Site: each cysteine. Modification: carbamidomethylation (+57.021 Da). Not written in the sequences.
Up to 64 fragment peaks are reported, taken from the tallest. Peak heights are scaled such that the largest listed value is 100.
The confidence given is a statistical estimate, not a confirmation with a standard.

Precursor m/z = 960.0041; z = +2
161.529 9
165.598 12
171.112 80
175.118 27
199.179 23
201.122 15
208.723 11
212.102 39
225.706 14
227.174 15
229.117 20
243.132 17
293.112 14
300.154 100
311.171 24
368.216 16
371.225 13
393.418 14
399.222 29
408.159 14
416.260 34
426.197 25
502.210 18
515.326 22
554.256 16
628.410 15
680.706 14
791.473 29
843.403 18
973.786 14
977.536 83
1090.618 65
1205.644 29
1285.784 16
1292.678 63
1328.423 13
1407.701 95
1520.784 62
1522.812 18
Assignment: GIEVIDSDLGEYIVQLR (prob. 0.99)
Share of listed intensity explained: 70%
Cleavages seen: 13 of 16
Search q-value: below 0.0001
Organism: Flavobacterium johnsoniae
Order taken from the database: G1-I2, G10-E11, Q15-L16
Labelled peaks: 171.112 [b2+], 175.118 [y1+], 201.122 [internal EV-CO], 229.117 [internal EV], 243.132 [internal IE], 293.112 [internal EY], 300.154 [b3+], 371.225 [a4+], 399.222 [b4+], 416.260 [y3+], 515.326 [y4+], 628.410 [y5+], 791.473 [y6+], 977.536 [y8+], 1090.618 [y9+], 1205.644 [y10+], 1292.678 [y11+], 1407.701 [y12+], 1520.784 [y13+]

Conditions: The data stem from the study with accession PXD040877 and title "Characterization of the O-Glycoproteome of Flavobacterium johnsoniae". The sample under study is from Flavobacterium johnsoniae UW101. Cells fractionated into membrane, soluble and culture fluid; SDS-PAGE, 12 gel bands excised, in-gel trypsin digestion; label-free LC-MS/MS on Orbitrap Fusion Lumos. Enzymatic digestion was performed using trypsin. MS/MS acquired on Orbitrap Fusion Lumos.